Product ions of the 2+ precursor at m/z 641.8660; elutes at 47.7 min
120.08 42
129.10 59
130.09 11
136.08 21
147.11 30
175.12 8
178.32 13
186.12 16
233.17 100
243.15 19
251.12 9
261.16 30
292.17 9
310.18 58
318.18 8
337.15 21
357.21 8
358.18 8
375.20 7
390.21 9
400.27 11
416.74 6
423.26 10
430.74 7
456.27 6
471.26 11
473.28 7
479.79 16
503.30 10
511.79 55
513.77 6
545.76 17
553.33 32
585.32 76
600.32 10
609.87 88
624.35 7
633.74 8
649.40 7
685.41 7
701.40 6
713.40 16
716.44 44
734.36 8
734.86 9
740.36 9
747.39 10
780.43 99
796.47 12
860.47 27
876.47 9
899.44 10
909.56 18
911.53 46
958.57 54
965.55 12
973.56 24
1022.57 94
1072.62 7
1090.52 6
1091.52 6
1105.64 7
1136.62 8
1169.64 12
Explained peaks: 147.11: y1 +K | 310.18: y2 +Y | 423.26: y3 +I | 780.43: y6 +PM[Oxidation]I | 965.55: y8 +GK | 1022.57: y9 +G | 511.79: y9++ | 1169.64: y10 +F | 585.32: y10++ | 261.16: b2 +LF | 318.18: b3 +G | 375.20: b4 +G | 503.30: b5 +K | 747.39: b7 +PM[Oxidation] | 860.47: b8 +I | 430.74: b8++ | 973.56: b9 +I | 1136.62: b10 +Y | 129.10: y1-H2O | 130.09: y1-NH3 | 716.44: y6-CH4SO | 958.57: y9-CH4SO | 479.79: y9-CH4SO++ | 1105.64: y10-CH4SO | 553.33: y10-CH4SO++ | 292.17: b6-NH3++ | 796.47: b8-CH4SO | 909.56: b9-CH4SO | 1072.62: b10-CH4SO | 233.17: a2 | 609.87: precursor-CH4SO++ | 186.12: int GK | 243.15: int GGK | 358.18: int PM[Oxidation]I | 390.21: int FGGK | 471.26: int PM[Oxidation]II | 120.08: imm. F | 136.08: imm. Y
Proposed peptides:
  LFGGKPM[Oxidation]IIYK - strong
  LFGGKP[Oxidation]MIIYK - very weak
These differ only in where the modification sits.
Modified residues: oxidation on M7
Elemental formula: C62H99N13O14S
Theoretical neutral mass: 1281.7155 Da
Precursor error: +1.5 ppm
Protein: Gelsolin (GSN, P06396)
Taxon: Homo sapiens

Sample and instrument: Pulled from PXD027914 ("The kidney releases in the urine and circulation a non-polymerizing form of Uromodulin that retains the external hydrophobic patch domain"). The specimen is from Homo sapiens. The sample: method: Orbitrap Fusion Lumos, trypsin digest, EThcD. Cleavage enzyme: trypsin. Precursors were fragmented using HCD.